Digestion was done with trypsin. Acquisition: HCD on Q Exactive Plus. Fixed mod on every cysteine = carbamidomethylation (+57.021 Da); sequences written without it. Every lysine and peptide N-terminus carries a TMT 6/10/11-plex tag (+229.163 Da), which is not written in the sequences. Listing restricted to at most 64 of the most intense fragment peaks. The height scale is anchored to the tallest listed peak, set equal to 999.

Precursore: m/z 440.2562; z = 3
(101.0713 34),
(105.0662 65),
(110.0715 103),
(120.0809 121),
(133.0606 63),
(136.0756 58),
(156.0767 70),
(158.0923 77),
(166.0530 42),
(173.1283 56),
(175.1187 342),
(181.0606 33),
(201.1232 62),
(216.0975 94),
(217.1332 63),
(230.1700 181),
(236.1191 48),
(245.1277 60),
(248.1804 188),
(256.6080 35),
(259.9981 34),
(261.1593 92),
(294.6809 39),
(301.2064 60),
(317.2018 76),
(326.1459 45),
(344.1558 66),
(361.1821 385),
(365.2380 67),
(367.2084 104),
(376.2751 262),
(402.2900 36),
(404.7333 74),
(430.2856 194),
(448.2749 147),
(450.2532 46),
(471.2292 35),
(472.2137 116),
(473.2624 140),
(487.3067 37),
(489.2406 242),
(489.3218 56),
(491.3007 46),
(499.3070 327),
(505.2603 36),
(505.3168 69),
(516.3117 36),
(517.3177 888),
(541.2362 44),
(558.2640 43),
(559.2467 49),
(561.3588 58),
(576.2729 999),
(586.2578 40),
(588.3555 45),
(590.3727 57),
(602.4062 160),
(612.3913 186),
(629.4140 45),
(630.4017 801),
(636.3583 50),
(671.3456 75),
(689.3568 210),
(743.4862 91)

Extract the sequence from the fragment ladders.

The precursor, m/z 440.2562 with charge state 3+, has neutral mass 1317.747 Da.

y series read C-terminus first; origin at water plus a proton (19.018):
y1 175.1187: +156.1009 = R
y(n) 361.1821: +186.0634 = a gap that fits W, or A + D, or E + G (order open)
y(n) 489.2406: +128.0585 = Q
y(n) 576.2729: +87.0323 = S
y(n) 689.3568: +113.0839 = L/I
From the final y ion to the whole peptide (MH+): 629.40 = a gap of unknown composition

b ions: N-terminus first, starting mass one proton (1.007):
b1 317.2018: +316.1945 = S with the terminal +229.16
b2 430.2856: +113.0838 = L/I
b3 517.3177: +87.0321 = S
b4 630.4017: +113.0840 = L/I
b5 743.4862: +113.0845 = L/I

So far the sequence reads SLSLLSQ[186.0634 Da]R, with masses in place of the unread parts. L = Leu or Ile.

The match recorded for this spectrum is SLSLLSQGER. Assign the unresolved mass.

GE weighs 186.064, for the gap of 186.0634.
The whole peptide comes to 1317.746 Da, against 1317.747 measured.

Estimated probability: 99%
Annotated peaks: 101.07 imm(Q), 158.09 y1-NH3, 173.13 internal-LS-CO, 175.12 y1, 201.12 internal-LS, 216.10 internal-SQ, 230.17 cleaved tag, 236.12 y4-H2O++, 317.20 b1, 344.16 y3-NH3, 361.18 y3, 402.29 a2, 430.29 b2, 471.23 y4-H2O, 472.21 y4-NH3, 489.24 y4, 489.32 a3, 499.31 b3-H2O, 517.32 b3, 558.26 y5-H2O, 559.25 y5-NH3, 576.27 y5, 602.41 a4, 612.39 b4-H2O, 630.40 b4, 671.35 y6-H2O, 689.36 y6, 743.49 b5